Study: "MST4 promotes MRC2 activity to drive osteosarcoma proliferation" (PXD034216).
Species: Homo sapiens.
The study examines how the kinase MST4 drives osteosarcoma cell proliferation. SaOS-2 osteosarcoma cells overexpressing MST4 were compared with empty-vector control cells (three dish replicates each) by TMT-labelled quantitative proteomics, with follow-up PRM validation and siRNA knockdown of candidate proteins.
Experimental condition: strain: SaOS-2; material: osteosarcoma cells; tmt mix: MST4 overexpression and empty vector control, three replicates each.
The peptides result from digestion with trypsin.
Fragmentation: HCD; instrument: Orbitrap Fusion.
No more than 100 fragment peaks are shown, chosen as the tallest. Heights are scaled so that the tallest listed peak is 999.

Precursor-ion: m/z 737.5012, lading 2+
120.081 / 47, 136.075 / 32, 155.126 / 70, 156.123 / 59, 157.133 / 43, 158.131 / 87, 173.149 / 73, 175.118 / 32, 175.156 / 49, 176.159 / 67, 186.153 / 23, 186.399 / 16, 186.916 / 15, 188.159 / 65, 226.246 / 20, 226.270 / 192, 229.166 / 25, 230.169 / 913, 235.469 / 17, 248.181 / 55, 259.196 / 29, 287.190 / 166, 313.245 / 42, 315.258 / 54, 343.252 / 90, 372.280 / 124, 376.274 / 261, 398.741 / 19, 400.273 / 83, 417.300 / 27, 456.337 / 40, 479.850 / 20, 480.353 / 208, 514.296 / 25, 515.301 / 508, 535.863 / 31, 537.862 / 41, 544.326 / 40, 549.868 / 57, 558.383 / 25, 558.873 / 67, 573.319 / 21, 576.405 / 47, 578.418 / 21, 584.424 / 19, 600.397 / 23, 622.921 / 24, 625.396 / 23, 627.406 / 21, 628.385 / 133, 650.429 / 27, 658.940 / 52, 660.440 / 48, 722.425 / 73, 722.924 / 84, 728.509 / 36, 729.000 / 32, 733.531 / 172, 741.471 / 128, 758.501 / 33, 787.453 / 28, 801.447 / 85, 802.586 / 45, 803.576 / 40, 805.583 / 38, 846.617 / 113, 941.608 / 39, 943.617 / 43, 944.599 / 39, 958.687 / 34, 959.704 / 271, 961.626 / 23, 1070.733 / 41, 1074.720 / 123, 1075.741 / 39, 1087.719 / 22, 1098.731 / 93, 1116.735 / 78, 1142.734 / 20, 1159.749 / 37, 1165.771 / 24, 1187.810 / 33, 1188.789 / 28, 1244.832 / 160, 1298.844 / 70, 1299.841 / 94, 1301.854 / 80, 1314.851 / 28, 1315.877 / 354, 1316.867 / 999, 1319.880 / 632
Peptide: (tmt)-GIDLLK(tmt)K(tmt)
Certainty: 0.65
Other contenders: (tmt)-GLDLLK(tmt)K(tmt) (confidence 0.35)
The I/L forms fit the peaks equally well.
Neutral mass: 1472.988 Da
Peaks accounted for for the first candidate: 230.169 whole tag; 259.196 a1; 287.190 b1; 372.280 a2; 376.274 y1; 400.273 b2; 480.353 y4²⁺; 515.301 b3; 537.862 y5²⁺; 549.868 b6²⁺; 628.385 b4; 733.531 y2; 741.471 b5; 846.617 y3; 959.704 y4; 1070.733 a6; 1074.720 y5; 1098.731 b6; 1187.810 y6